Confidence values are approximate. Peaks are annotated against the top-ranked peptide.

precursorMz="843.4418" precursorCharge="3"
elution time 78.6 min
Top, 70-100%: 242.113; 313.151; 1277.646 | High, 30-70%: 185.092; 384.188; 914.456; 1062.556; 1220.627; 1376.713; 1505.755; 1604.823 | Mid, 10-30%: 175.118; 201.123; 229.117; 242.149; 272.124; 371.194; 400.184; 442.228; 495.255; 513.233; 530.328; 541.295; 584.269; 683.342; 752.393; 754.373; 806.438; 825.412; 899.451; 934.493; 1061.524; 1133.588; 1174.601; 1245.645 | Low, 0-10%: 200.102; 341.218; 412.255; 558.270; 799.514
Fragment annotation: 175.118 = y1; 185.092 = b2; 200.102 = int AQ; 201.123 = int VE-CO; 229.117 = int VE; 242.113 = b3; 242.149 = int AVA; 272.124 = int AAE; 313.151 = b4; 341.218 = int VAAV; 371.194 = int AEAV; 384.188 = b5; 513.233 = b6; 530.328 = y4; 584.269 = b7; 683.342 = b8; 754.373 = b9; 806.438 = y6; 825.412 = b10; 934.493 = y7; 1062.556 = y8; 1133.588 = y9; 1220.627 = y10; 1277.646 = y11; 1376.713 = y12; 1505.755 = y13; 1604.823 = y14
First choice: (+42.01)-AAGAAEAVAAVVEVGSAQQFEELLR (prob. 0.99)
Modifications: acetylation on the N-terminus | Calculated monoisotopic mass: 2527.2918 Da | Cleavages seen: 20 of 24 | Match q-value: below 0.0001

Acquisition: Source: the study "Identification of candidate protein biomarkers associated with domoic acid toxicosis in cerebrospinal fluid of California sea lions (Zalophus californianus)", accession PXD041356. The sample originates from Zalophus californianus. Conditions of this sample: material: cerebrospinal fluid; setting: stranded animals in rehabilitation, collected post-mortem. The proteins had been digested by trypsin. Analysis was carried out on Orbitrap Fusion Lumos.